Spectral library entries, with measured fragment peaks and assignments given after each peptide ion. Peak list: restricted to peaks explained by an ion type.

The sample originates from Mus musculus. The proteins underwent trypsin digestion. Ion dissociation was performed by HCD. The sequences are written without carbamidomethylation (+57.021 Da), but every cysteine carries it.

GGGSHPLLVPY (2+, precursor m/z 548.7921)
110.072	9 <imm(H)>
136.076	27 <imm(Y)>
169.133	4 <VP-CO internal>
182.081	7 <y1>
183.149	4 <PL-CO internal>
197.128	5 <VP internal>
211.144	5 <PL internal>
279.133	100 <y2>
324.228	4 <PLL internal>
368.167	7 <a5>
378.152	4 <b5-H2O>
396.162	15 <b5>
578.304	4 <a7>
606.298	7 <b7>
691.388	9 <a8>
701.372	3 <b8-H2O>
719.382	23 <b8>
790.456	9 <a9>
800.440	3 <b9-H2O>
818.449	20 <b9>
How sure: very strong

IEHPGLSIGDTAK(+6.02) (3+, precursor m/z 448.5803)
110.072	44 <imm(H)>
127.087	19 <PG-CO internal>
135.122	25 <y1-H2O>
136.106	13 <y1-NH3>
143.118	5 <GL-CO internal>
153.133	26 <y1>
155.081	19 <PG internal>
171.113	5 <GL internal>
173.092	5 <TA internal>
173.129	38 <LS-CO internal>
201.124	8 <LS internal>
206.160	5 <y2-H2O>
215.139	9 <a2>
224.170	20 <y2>
235.119	9 <HP internal>
249.098	19 <EH-H2O internal>
256.093	12 <GDT-H2O internal>
267.109	24 <EH internal>
267.637	6 <b5²⁺>
268.166	6 <PGL internal>
274.103	12 <GDT internal>
292.140	8 <HPG internal>
325.217	28 <y3>
345.140	5 <GDTA internal>
355.198	7 <PGLS internal>
362.183	6 <b3-H2O>
380.193	59 <b3>
440.244	6 <y4>
479.256	8 <y5-H2O>
497.266	100 <y5>
534.267	21 <b5>
610.350	20 <y6>
619.356	9 <a6>
647.350	17 <b6>
697.382	22 <y7>
716.373	22 <b7-H2O>
734.382	17 <b7>
964.539	15 <y10>
How sure: very strong

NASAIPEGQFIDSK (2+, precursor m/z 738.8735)
120.081	6 <imm(F)>
129.102	6 <y1-H2O>
141.066	6 <AS-H2O internal>
147.113	3 <y1>
158.092	26 <a2>
159.076	5 <AS internal>
169.061	4 <b2-NH3>
186.087	54 <b2>
227.102	5 <PE internal>
234.145	8 <y2>
254.150	6 <SAI-H2O internal>
255.108	39 <b3-H2O>
272.161	4 <SAI internal>
273.119	11 <b3>
284.124	6 <PEG internal>
326.145	88 <b4-H2O>
327.130	7 <b4-NH3>
333.155	3 <GQF internal>
344.156	37 <b4>
349.172	6 <y3>
412.182	11 <PEGQ internal>
429.245	5 <a5>
439.229	4 <b5-H2O>
440.213	4 <b5-NH3>
457.240	10 <b5>
462.255	5 <y4>
510.753	10 <y9²⁺>
559.250	13 <PEGQF internal>
609.324	11 <y5>
672.335	12 <PEGQFI internal>
794.403	13 <y7>
923.444	3 <y8>
1002.488	7 <y9-H2O>
1020.498	100 <y9>
1133.584	7 <y10>
1291.648	3 <y12>
How sure: very strong